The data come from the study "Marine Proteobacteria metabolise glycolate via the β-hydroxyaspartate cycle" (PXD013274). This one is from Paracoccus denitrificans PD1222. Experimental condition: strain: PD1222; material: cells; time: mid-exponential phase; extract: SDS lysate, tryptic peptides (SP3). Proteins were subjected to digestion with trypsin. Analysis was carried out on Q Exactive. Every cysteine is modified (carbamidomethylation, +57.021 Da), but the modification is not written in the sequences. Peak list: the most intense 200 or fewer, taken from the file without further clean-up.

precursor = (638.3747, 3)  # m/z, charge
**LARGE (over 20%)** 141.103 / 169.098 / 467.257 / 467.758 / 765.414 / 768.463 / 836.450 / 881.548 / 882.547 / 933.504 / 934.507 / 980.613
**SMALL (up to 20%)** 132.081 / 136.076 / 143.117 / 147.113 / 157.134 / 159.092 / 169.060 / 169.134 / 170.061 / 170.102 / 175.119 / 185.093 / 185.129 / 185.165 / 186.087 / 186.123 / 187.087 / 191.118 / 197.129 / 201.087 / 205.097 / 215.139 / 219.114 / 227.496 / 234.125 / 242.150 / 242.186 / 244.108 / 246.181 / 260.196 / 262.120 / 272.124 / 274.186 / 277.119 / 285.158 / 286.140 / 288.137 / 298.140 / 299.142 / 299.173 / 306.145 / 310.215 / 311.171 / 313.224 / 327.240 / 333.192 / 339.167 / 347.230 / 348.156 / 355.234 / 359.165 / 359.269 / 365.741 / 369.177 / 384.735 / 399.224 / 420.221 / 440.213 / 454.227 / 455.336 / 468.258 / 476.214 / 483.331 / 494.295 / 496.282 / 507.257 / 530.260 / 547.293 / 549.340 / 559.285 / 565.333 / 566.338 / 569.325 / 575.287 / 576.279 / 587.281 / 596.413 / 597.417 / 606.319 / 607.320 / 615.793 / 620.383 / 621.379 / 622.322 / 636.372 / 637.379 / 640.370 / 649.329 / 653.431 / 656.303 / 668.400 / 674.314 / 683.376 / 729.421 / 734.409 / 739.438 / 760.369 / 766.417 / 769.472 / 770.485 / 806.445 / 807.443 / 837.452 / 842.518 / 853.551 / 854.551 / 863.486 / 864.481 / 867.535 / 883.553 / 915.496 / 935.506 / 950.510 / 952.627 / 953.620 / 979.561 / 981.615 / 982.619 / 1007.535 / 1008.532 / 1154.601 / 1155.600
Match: KIAGLIGDLVPAEAAFSLK
Reliability: 99%
Modified residues: none | Explained intensity: 73% | Bond coverage: 16 of 18 | Organism: Paracoccus denitrificans | Observed mass: 1912.102 Da
Fragment annotation:
147.113 → y1
260.196 → y2
347.230 → y3
494.295 → y4
565.333 → y5
636.372 → y6
765.414 → y7
836.450 → y8
933.504 → y9
467.257 → y9²⁺
242.186 → b2
313.224 → b3
483.331 → b5
596.413 → b6
653.431 → b7
768.463 → b8
384.735 → b8²⁺
881.548 → b9
980.613 → b10
915.496 → y9-H2O
455.336 → a5
853.551 → a9
141.103 → int. PA-CO
157.134 → int. IA-CO
169.098 → int. PA
169.134 → int. VP-CO
185.129 → int. IA
191.118 → int. AF-CO
197.129 → int. VP
201.087 → int. AE
219.114 → int. AF
242.150 → int. IAG
272.124 → int. AEA
286.140 → int. IGD
288.137 → int. AFS-H2O
298.140 → int. PAE
306.145 → int. AFS
310.215 → int. LVP
355.234 → int. IAGL
369.177 → int. PAEA
399.224 → int. LIGD
440.213 → int. PAEAA
587.281 → int. PAEAAF
170.102 → int. PA+i
299.142 → int. PAE+i
467.758 → y9²⁺+i
468.258 → y9²⁺+2i
566.338 → y5+i
597.417 → b6+i
637.379 → y6+i
766.417 → y7+i
769.472 → b8+i
837.452 → y8+i
854.551 → a9+i
882.547 → b9+i
883.553 → b9+2i
934.507 → y9+i
935.506 → y9+2i
981.615 → b10+i
982.619 → b10+2i